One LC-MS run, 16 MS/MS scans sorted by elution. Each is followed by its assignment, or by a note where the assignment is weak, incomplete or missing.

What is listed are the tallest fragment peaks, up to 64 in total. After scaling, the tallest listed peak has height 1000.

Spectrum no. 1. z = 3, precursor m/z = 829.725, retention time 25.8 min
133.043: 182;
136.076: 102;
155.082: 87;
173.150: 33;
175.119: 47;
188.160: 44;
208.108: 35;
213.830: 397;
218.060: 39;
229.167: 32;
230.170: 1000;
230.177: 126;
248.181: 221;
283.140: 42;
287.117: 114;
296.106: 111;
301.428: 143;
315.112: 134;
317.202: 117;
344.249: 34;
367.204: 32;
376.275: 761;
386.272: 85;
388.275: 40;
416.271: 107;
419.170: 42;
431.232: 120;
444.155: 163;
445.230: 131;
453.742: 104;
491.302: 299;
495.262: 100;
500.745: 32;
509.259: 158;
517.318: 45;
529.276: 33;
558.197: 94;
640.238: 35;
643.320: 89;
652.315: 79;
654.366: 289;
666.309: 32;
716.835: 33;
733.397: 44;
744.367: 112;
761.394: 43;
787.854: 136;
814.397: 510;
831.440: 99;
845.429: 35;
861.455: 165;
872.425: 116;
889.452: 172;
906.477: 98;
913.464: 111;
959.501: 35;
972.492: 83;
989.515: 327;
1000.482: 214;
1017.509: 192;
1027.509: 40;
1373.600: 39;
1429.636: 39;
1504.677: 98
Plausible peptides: {"(tmt)-RC(cam)NTQQPGC(cam)ENVC(cam)YDK(tmt)": "99%"}
Marked peaks: 133.043 (immonium C(cam)), 136.076 (immonium Y), 155.082 (internal PG), 218.060 (internal GC(cam)), 230.170 (intact tag), 283.140 (internal QPG), 315.112 (internal PGC(cam)), 376.275 (y1), 386.272 (b1), 444.155 (internal PGC(cam)E), 445.230 (b5^2), 491.302 (y2), 500.745 (b6-NH3^2), 509.259 (b6^2), 529.276 (b2-NH3), 558.197 (internal PGC(cam)EN), 643.320 (b3-NH3), 654.366 (y3), 666.309 (b9^2), 733.397 (a4), 744.367 (b4-NH3), 761.394 (b4), 787.854 (b11^2), 814.397 (y4), 861.455 (a5), 872.425 (b5-NH3), 889.452 (b5), 913.464 (y5), 989.515 (a6), 1000.482 (b6-NH3), 1017.509 (b6), 1027.509 (y6), 1373.600 (y9)

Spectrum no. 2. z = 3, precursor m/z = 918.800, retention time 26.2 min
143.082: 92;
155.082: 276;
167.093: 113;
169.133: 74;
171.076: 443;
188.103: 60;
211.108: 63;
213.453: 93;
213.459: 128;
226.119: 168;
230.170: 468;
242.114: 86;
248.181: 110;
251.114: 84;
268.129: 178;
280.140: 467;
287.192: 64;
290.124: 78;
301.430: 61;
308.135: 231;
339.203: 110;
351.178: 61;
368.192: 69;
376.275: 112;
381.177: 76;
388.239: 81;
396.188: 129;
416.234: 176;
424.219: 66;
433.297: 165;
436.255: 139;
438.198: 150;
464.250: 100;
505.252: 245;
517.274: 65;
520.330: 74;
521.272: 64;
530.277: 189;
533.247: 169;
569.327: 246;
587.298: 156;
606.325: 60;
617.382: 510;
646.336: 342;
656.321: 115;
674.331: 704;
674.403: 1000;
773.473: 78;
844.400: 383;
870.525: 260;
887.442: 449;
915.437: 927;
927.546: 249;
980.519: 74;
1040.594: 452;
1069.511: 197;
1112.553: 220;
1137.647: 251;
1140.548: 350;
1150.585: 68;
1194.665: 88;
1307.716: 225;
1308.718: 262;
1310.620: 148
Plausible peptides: {"(tmt)-GENGSP(ox)GAPGAP(ox)GHP(ox)GPP(ox)GPVGPSGK(tmt)": "70%"}
Marked peaks: 143.082 (internal P(ox)G-CO), 155.082 (internal PG), 171.076 (internal P(ox)G), 211.108 (internal PP(ox)), 226.119 (internal GAP), 230.170 (intact tag), 242.114 (internal P(ox)GA), 251.114 (internal HP(ox)), 268.129 (internal P(ox)GP), 287.192 (b1), 308.135 (internal P(ox)GH), 376.275 (y1), 381.177 (internal P(ox)GPP(ox)), 388.239 (a2), 396.188 (internal P(ox)GAPG), 416.234 (b2), 424.219 (internal P(ox)GPVG), 433.297 (y2), 438.198 (internal P(ox)GPP(ox)G), 464.250 (internal PP(ox)GPV), 520.330 (y3), 521.272 (internal PP(ox)GPVG), 530.277 (b3), 533.247 (internal PGAP(ox)GH), 569.327 (y10^2), 587.298 (b4), 617.382 (y4), 646.336 (a5), 656.321 (b5-H2O), 674.331 (b5), 674.403 (y5), 773.473 (y6), 844.400 (b7), 870.525 (y7), 887.442 (a8), 915.437 (b8), 927.546 (y8), 1040.594 (y9), 1069.511 (b10), 1112.553 (a11), 1137.647 (y10), 1140.548 (b11), 1194.665 (y11), 1307.716 (y12), 1308.718 (y12 isotope), 1310.620 (b13)

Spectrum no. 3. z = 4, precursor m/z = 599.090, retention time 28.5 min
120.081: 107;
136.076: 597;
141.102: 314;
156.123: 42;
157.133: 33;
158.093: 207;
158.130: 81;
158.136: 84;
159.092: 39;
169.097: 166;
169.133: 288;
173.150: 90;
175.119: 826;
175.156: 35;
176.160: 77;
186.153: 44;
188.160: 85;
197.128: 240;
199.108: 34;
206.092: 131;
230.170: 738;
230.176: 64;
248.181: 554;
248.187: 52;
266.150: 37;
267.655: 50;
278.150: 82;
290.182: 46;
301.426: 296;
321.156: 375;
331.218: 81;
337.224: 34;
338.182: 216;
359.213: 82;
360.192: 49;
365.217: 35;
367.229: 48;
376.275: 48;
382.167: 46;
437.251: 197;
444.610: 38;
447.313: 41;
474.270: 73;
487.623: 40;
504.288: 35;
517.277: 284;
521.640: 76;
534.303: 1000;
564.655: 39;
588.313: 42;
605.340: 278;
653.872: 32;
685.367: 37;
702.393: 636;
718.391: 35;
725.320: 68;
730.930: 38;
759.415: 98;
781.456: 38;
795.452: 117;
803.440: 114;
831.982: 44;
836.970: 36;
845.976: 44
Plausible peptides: {"(tmt)-EK(tmt)K(tmt)EEEETPAPVYR at M+1": "99%"}
Marked peaks: 136.076 (immonium Y), 141.102 (internal PA-CO), 158.093 (y1-NH3), 169.097 (internal PA), 169.133 (internal PV-CO), 175.119 (y1), 197.128 (internal PV), 199.108 (internal TP), 230.170 (intact tag), 266.150 (internal PAP), 267.655 (y4^2), 321.156 (y2-NH3), 331.218 (a1), 338.182 (y2), 359.213 (b1), 360.192 (internal PVY), 365.217 (internal PAPV), 437.251 (y3), 444.610 (b5^3), 487.623 (b6^3), 517.277 (y4-NH3), 534.303 (y4), 588.313 (y5-NH3), 605.340 (y5), 685.367 (y6-NH3), 702.393 (y6), 730.930 (b6^2), 795.452 (b7^2), 803.440 (y7), 836.970 (b8-H2O^2), 845.976 (b8^2)

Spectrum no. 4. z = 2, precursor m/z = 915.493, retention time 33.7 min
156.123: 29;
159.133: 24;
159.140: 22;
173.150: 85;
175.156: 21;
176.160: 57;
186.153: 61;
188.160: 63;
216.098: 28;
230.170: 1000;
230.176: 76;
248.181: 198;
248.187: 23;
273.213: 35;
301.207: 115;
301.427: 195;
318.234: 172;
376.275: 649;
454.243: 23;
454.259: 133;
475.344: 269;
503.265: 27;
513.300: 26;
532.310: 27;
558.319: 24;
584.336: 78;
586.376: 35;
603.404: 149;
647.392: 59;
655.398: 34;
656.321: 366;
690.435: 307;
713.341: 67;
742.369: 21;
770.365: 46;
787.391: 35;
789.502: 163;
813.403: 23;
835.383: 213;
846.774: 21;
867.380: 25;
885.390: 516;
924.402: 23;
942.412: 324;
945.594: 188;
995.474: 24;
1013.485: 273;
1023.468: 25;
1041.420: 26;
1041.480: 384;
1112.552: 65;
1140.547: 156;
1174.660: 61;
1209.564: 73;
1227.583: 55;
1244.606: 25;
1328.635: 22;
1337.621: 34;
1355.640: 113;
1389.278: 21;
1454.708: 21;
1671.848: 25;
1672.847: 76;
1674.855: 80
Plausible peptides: {"(tmt)-AH(ox)SDGGDGVVSQVK(tmt)": "90%"}
Marked peaks: 216.098 (internal SQ), 230.170 (intact tag), 273.213 (a1), 301.207 (b1), 376.275 (y1), 454.259 (b2), 475.344 (y2), 513.300 (a3), 586.376 (y3-NH3), 603.404 (y3), 656.321 (b4), 690.435 (y4), 713.341 (b5), 742.369 (a6), 770.365 (b6), 789.502 (y5), 867.380 (b7-H2O), 885.390 (b7), 924.402 (b8-H2O), 942.412 (b8), 945.594 (y7), 1013.485 (a9), 1023.468 (b9-H2O), 1041.480 (b9), 1112.552 (a10), 1140.547 (b10), 1174.660 (y10), 1209.564 (b11-H2O), 1227.583 (b11), 1337.621 (b12-H2O), 1355.640 (b12), 1454.708 (b13)

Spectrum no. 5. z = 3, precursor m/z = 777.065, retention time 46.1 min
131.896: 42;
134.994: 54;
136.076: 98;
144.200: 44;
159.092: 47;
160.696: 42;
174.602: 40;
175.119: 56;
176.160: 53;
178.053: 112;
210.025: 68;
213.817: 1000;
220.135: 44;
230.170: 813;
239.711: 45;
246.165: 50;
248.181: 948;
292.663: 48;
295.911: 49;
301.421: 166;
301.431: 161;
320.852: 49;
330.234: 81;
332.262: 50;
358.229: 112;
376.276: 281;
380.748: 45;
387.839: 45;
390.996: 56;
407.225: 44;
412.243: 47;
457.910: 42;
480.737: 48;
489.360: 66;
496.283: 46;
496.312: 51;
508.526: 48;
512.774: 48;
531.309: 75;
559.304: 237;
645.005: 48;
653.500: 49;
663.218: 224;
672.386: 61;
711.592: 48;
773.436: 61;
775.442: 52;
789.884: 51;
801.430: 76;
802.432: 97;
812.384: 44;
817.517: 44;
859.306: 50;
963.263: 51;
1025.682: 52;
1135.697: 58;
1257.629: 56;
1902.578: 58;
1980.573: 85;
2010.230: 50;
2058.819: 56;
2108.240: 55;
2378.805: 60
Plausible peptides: {"(tmt)-QNSLEYMDQNDDRLK(tmt) at M+2": "98%"}
Marked peaks: 136.076 (immonium Y), 230.170 (intact tag), 330.234 (a1), 358.229 (b1), 376.276 (y1), 380.748 (y4^2), 489.360 (y2), 531.309 (a3), 559.304 (b3), 672.386 (b4), 773.436 (a5), 801.430 (b5), 802.432 (b5 isotope)

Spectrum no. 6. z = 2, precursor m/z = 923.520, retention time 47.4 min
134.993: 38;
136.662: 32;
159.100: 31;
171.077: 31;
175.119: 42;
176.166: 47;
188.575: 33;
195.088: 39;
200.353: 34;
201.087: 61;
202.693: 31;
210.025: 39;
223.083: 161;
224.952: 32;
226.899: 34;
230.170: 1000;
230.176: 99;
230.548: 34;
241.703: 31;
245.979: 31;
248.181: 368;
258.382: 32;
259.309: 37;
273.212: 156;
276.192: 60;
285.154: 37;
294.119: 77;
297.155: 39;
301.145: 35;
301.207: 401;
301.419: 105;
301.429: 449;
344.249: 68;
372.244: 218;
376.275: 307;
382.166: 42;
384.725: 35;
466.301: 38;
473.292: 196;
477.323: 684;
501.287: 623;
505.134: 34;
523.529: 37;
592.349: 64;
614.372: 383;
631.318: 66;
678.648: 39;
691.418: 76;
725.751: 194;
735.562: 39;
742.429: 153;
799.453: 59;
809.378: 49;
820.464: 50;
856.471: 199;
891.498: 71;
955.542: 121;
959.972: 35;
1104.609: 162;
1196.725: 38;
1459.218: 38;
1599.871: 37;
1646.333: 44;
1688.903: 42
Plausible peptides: {"(tmt)-AAELQGGVAEVN(deam)TK(tmt)": "99%"}
Marked peaks: 201.087 (internal AE), 230.170 (intact tag), 273.212 (a1), 285.154 (internal GGVA), 301.207 (b1), 344.249 (a2), 372.244 (b2), 376.275 (y1), 473.292 (a3), 477.323 (y2), 501.287 (b3), 592.349 (y3), 614.372 (b4), 691.418 (y4), 742.429 (b5), 799.453 (b6), 820.464 (y5), 856.471 (b7), 891.498 (y6), 955.542 (b8), 1104.609 (y9)

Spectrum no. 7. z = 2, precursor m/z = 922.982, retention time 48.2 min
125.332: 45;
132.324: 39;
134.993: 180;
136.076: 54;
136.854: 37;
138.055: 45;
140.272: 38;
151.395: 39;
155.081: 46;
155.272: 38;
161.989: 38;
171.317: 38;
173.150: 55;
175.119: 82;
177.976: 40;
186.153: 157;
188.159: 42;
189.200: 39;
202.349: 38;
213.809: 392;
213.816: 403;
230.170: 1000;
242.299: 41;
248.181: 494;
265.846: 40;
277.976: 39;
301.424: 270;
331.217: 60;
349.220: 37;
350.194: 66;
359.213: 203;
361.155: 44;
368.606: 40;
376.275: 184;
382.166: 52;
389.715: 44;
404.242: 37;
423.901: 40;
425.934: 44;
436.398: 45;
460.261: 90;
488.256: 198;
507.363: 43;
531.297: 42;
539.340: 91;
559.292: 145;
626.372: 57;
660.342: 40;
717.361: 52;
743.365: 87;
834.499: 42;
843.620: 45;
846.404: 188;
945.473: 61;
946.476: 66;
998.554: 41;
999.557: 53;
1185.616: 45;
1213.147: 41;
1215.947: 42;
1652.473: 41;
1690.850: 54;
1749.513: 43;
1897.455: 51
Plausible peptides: {"(tmt)-EEATGEVC(cam)LSYK(tmt) at M+1": "99%"}
Marked peaks: 136.076 (immonium Y), 230.170 (intact tag), 331.217 (a1), 359.213 (b1), 361.155 (internal C(cam)LS), 376.275 (y1), 460.261 (a2), 488.256 (b2), 531.297 (a3), 539.340 (y2), 559.292 (b3), 626.372 (y3), 660.342 (b4), 717.361 (b5), 846.404 (b6), 945.473 (b7), 946.476 (b7 isotope), 998.554 (y6), 999.557 (y6 isotope)

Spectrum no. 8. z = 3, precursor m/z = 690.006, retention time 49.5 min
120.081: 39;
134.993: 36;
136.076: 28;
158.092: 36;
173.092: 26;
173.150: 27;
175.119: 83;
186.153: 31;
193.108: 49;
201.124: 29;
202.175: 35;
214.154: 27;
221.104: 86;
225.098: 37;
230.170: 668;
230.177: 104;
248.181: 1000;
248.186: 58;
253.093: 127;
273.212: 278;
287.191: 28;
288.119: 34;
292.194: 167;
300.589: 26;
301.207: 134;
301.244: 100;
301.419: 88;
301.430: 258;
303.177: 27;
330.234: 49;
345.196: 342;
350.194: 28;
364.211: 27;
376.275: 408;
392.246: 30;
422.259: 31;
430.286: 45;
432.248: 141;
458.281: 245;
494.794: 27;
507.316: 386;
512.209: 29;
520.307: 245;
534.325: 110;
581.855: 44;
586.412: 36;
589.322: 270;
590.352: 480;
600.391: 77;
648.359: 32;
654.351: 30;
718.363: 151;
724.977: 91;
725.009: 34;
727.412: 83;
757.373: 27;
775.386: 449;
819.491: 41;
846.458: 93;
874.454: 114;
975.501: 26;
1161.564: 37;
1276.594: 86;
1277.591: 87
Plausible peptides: {"(tmt)-DIMEGVTADDHM(ox)MK(tmt) at M+1": "98%"}
Marked peaks: 230.170 (intact tag), 288.119 (internal TAD), 345.196 (b1), 376.275 (y1), 430.286 (a2), 458.281 (b2), 507.316 (y2), 589.322 (b3), 590.352 (y3-CH4SO), 654.351 (y3), 718.363 (b4), 727.412 (y4-CH4SO), 757.373 (b5-H2O), 775.386 (b5), 846.458 (a6), 874.454 (b6), 975.501 (b7), 1161.564 (b9), 1276.594 (b10), 1277.591 (b10 isotope)

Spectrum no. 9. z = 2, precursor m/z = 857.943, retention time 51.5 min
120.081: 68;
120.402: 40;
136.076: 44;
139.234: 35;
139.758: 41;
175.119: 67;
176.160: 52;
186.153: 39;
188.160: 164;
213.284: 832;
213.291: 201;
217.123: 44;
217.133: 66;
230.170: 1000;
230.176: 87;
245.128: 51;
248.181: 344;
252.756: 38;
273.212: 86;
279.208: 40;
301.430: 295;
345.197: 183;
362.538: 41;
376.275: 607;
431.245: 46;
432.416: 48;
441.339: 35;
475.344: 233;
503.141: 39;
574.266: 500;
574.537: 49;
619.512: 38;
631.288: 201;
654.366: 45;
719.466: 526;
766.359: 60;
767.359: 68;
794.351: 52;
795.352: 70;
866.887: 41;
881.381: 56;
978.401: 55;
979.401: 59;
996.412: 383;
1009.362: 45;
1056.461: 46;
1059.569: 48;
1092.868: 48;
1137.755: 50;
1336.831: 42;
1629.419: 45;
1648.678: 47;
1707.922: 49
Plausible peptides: {"(tmt)-DNN(deam)GYSDPFVK(tmt)": "90%", "(tmt)-DN(deam)NGYSDPFVK(tmt)": "5%"}
Marked peaks (best match): 120.081 (immonium F), 136.076 (immonium Y), 217.133 (internal PF-CO), 230.170 (intact tag), 245.128 (internal PF), 345.197 (b1), 376.275 (y1), 431.245 (a2), 475.344 (y2), 574.266 (b3), 631.288 (b4), 719.466 (y4), 766.359 (a5), 794.351 (b5), 881.381 (b6), 978.401 (b7-H2O), 979.401 (b7-H2O isotope), 996.412 (b7)

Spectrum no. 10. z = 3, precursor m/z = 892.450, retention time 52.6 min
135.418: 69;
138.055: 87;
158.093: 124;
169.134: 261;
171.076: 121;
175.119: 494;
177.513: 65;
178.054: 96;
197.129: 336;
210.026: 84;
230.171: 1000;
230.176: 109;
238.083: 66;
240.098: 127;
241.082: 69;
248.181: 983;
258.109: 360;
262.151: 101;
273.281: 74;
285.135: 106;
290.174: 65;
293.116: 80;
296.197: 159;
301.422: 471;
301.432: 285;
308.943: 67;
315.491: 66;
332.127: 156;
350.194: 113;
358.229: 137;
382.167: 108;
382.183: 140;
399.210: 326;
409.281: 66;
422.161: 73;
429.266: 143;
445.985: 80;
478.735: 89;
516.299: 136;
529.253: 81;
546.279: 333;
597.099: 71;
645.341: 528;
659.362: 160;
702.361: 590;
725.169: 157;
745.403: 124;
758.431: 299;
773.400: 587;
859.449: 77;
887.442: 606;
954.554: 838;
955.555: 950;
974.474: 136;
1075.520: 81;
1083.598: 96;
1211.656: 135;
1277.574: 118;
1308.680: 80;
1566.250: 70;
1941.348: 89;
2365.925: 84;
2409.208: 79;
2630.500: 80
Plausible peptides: {"(tmt)-QASEGANSTSDSVQEPVVLFHSR at M+1": "99%"}
Marked peaks: 158.093 (y1-NH3), 169.134 (internal PV-CO), 175.119 (y1), 197.129 (internal PV), 230.171 (intact tag), 240.098 (internal QE-H2O), 258.109 (internal QE), 262.151 (y2), 285.135 (internal FH), 296.197 (internal PVV), 358.229 (b1), 382.183 (y3-NH3), 399.210 (y3), 409.281 (internal PVVL), 429.266 (b2), 516.299 (b3), 529.253 (y4-NH3), 546.279 (y4), 645.341 (b4), 659.362 (y5), 702.361 (b5), 745.403 (a6), 758.431 (y6), 773.400 (b6), 859.449 (a7), 887.442 (b7), 954.554 (y8), 955.555 (y8 isotope), 974.474 (b8), 1075.520 (b9), 1083.598 (y9), 1211.656 (y10), 1277.574 (b11)

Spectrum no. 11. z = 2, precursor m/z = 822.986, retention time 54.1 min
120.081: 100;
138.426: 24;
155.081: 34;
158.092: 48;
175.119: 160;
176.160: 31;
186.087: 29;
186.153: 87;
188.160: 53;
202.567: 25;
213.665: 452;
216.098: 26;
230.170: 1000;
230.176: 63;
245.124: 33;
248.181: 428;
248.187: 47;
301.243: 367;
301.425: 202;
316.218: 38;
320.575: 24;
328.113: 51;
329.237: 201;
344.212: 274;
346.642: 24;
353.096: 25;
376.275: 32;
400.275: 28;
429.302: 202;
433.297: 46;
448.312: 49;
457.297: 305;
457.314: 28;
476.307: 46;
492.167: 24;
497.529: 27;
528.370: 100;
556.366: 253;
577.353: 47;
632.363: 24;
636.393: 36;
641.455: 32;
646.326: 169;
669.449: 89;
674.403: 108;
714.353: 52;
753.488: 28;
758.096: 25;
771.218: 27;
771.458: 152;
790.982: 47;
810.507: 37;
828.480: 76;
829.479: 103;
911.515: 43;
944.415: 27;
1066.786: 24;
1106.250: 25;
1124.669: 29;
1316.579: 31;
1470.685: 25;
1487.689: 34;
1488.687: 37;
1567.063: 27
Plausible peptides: {"(tmt)-NIVLM(ox)GPPGSGK(tmt) at M+1": "99%"}
Marked peaks: 230.170 (intact tag), 316.218 (a1), 344.212 (b1), 376.275 (y1), 429.302 (a2), 433.297 (y2), 457.297 (b2), 528.370 (a3), 556.366 (b3), 577.353 (y4), 641.455 (a4), 669.449 (b4), 674.403 (y5), 771.458 (y6), 828.480 (y7), 829.479 (y7 isotope), 911.515 (y8-CH4SO)

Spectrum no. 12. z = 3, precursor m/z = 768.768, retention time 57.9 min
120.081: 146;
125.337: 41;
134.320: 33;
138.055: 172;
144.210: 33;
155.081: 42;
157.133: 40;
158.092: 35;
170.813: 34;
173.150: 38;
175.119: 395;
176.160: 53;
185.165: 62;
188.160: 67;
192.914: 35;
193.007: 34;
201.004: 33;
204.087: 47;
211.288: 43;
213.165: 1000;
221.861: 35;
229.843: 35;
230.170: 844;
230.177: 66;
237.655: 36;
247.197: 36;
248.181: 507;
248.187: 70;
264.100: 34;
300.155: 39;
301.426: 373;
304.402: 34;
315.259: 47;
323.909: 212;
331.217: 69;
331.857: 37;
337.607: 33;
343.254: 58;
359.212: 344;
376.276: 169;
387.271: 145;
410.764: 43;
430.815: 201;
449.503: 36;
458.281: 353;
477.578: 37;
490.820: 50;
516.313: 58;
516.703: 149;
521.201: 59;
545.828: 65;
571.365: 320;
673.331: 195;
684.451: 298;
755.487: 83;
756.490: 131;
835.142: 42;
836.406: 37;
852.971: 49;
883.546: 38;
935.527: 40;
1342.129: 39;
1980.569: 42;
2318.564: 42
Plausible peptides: {"(tmt)-EVILAQESDSK(tmt)EEVIR at M+1": "99%"}
Marked peaks: 158.092 (y1-NH3), 175.119 (y1), 230.170 (intact tag), 331.217 (a1), 359.212 (b1), 387.271 (y3), 458.281 (b2), 516.313 (y4), 571.365 (b3), 684.451 (b4), 755.487 (b5), 756.490 (b5 isotope), 883.546 (b6)

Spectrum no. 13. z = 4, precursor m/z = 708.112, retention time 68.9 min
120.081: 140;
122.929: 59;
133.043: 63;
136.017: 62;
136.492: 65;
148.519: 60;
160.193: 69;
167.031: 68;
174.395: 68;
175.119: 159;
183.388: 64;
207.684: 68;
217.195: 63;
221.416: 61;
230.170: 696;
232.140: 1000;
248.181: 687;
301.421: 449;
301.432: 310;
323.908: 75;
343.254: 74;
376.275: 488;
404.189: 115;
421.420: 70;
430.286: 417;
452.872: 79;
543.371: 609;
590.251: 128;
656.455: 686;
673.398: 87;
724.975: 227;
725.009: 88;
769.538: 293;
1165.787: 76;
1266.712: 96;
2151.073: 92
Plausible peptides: {"(tmt)-TVILLLAHGSRDEVNETC(cam)GEGDGR at M+2": "85%", "(tmt)-TVILLLAHGSRDEVN(deam)ETC(cam)GEGDGR at M+1": "5%"}
Marked peaks (best match): 133.043 (immonium C(cam)), 175.119 (y1), 230.170 (intact tag), 232.140 (y2), 404.189 (y4), 430.286 (b2), 543.371 (b3), 590.251 (y6), 656.455 (b4), 769.538 (b5)

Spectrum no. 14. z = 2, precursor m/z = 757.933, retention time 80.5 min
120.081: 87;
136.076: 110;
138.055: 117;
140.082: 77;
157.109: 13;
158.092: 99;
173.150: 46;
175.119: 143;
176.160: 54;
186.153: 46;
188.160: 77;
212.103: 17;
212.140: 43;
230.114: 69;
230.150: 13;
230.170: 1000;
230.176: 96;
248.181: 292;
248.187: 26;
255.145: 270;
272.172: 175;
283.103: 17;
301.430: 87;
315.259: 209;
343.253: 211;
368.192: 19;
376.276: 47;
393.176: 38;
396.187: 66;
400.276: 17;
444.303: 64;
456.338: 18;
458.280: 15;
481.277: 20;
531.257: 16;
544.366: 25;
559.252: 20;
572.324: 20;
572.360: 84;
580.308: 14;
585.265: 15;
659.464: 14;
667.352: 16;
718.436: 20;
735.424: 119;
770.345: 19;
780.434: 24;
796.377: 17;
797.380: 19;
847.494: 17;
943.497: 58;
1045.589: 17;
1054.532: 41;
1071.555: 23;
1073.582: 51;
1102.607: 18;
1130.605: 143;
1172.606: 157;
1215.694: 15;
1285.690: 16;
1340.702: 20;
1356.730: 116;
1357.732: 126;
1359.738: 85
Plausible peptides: {"(tmt)-ITQYLD(-h2o)AGGIPR": "85%"}
Marked peaks: 136.076 (immonium Y), 157.109 (y1-H2O), 158.092 (y1-NH3), 175.119 (y1), 212.103 (internal TQ-H2O), 230.114 (internal TQ), 230.170 (intact tag), 255.145 (y2-NH3), 272.172 (y2), 283.103 (internal D(-h2o)AGG), 315.259 (a1), 343.253 (b1), 393.176 (internal TQY), 444.303 (b2), 544.366 (a3), 572.360 (b3), 667.352 (y7), 735.424 (b4), 780.434 (y8), 943.497 (y9), 1045.589 (a8), 1054.532 (y10-NH3), 1071.555 (y10), 1073.582 (b8), 1102.607 (a9), 1130.605 (b9), 1172.606 (y11)

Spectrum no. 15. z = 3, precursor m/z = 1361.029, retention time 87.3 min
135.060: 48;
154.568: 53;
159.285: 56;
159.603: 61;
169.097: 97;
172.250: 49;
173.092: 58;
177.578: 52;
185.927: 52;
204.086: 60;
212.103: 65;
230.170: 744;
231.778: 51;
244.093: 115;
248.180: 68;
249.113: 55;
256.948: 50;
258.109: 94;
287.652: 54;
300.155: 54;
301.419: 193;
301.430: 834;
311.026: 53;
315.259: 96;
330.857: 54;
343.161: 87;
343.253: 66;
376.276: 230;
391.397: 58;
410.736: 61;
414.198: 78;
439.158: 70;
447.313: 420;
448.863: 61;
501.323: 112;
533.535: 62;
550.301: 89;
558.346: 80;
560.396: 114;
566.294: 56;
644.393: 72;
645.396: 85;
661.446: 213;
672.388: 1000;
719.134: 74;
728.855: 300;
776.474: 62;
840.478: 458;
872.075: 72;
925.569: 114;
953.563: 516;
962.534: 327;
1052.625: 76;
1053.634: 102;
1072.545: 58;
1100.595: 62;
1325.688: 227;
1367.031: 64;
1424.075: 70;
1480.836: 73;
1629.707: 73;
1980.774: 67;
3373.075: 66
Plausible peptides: {"(tmt)-LASGNPAIVQDAIVESSEGEATQQEPEHGEDTIAK(tmt) at M+2": "85%"}
Marked peaks: 169.097 (internal PA), 173.092 (internal AT), 212.103 (internal NP), 230.170 (intact tag), 244.093 (internal QD), 258.109 (internal QE), 300.155 (internal DAI), 315.259 (a1), 343.161 (internal VQD), 343.253 (b1), 376.276 (y1), 414.198 (internal VQDA), 439.158 (internal HGED), 447.313 (y2), 501.323 (b3), 550.301 (y8^2), 558.346 (b4), 560.396 (y3), 644.393 (a5), 645.396 (a5 isotope), 661.446 (y4), 672.388 (b5), 776.474 (y5), 840.478 (b7), 925.569 (a8), 953.563 (b8), 962.534 (y7), 1052.625 (b9), 1053.634 (b9 isotope), 1325.688 (y10)

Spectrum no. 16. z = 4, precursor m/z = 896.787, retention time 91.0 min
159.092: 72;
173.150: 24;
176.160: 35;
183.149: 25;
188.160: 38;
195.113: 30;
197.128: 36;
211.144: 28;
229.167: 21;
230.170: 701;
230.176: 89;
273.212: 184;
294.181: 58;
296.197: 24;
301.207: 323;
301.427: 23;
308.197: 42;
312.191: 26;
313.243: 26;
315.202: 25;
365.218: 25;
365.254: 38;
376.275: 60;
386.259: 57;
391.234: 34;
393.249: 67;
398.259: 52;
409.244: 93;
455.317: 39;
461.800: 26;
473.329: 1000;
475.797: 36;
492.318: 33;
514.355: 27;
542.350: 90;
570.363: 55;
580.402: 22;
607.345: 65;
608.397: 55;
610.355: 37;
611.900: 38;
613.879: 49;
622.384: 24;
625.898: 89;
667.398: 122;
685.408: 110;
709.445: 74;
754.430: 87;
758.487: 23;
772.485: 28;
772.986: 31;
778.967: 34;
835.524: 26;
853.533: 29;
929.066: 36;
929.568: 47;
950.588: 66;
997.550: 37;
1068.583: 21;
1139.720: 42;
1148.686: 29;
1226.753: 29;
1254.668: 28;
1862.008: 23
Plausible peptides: {"(tmt)-APPLTPSK(tmt)PPVVVDWASGVSPK(tmt)PDPK(tmt) at M+1": "90%"}
Marked peaks: 159.092 (immonium W), 183.149 (internal PL-CO), 195.113 (internal PP), 197.128 (internal PV), 211.144 (internal PL), 230.170 (intact tag), 273.212 (a1), 294.181 (internal PPV), 296.197 (internal PVV), 301.207 (b1), 308.197 (internal PPL), 312.191 (internal PLT), 376.275 (y1), 393.249 (internal PPVV), 398.259 (b2), 409.244 (internal PPLT), 455.317 (y2-H2O), 473.329 (y2), 492.318 (internal PPVVV), 542.350 (internal PSK(tmt)), 570.363 (y6^2), 580.402 (a4), 607.345 (internal PPVVVD), 608.397 (b4), 613.879 (y7^2), 625.898 (b8^2), 667.398 (y4-H2O), 685.408 (y4), 709.445 (b5), 772.485 (b11^2), 772.986 (b11^2 isotope), 835.524 (internal PSK(tmt)PPV), 853.533 (internal PLTPSK(tmt)), 929.066 (b14^2), 929.568 (b14^2 isotope), 1139.720 (y6), 1226.753 (y7)

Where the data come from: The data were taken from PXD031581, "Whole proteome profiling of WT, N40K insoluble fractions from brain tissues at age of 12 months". Sampled organism(s): Mus musculus. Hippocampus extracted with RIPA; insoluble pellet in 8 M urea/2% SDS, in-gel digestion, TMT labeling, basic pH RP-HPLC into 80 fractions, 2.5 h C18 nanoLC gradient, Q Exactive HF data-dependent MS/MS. Conditions of this sample: run type: fraction series; material: hippocampus; time: 12 months of age; extract: RIPA-insoluble fraction (8 M urea, 2% SDS); tmt mix: wild type and N40K transgenic; fraction: 30. The digest was prepared with trypsin. Instrument = Q Exactive HF; fragmentation = HCD.